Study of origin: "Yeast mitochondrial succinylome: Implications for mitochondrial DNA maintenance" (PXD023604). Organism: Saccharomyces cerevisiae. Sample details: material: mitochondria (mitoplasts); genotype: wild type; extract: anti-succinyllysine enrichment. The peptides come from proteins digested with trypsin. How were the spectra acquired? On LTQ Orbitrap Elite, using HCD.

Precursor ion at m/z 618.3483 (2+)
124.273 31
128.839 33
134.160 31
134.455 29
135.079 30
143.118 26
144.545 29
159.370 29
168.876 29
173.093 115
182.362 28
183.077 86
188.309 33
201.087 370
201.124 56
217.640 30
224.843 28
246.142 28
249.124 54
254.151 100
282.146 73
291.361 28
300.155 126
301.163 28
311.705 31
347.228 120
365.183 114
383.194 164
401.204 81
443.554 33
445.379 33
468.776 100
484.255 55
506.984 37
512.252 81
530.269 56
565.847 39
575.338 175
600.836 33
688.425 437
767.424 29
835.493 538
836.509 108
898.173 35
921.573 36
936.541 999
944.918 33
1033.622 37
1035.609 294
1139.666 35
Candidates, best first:
1. EAVTFLK(+100.02)TVK: probable
Mods: succinylation on K7 | Elemental formula: C57H94N12O18 | Calculated mass: 1234.6809 Da | Share of listed intensity explained: 73% | Bond coverage: 6 of 9 | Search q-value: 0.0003 | Protein: Dihydrolipoyllysine-residue succinyltransferase component of 2-oxoglutarate dehydrogenase complex, mitochondrial (KGD2, P19262) | Protein positions: 442-451
Identified fragments: 347.23: y3 +TVK, 575.34: y4 +K(+100.02), 688.43: y5 +L, 835.49: y6 +F, 936.54: y7 +T, 468.78: y7^2+, 1035.61: y8 +V, 201.09: b2 +EA, 300.16: b3 +V, 401.20: b4 +T, 183.08: b2-H2O, 282.15: b3-H2O, 383.19: b4-H2O, 173.09: a2, 201.12: int. VT, 249.12: int. TF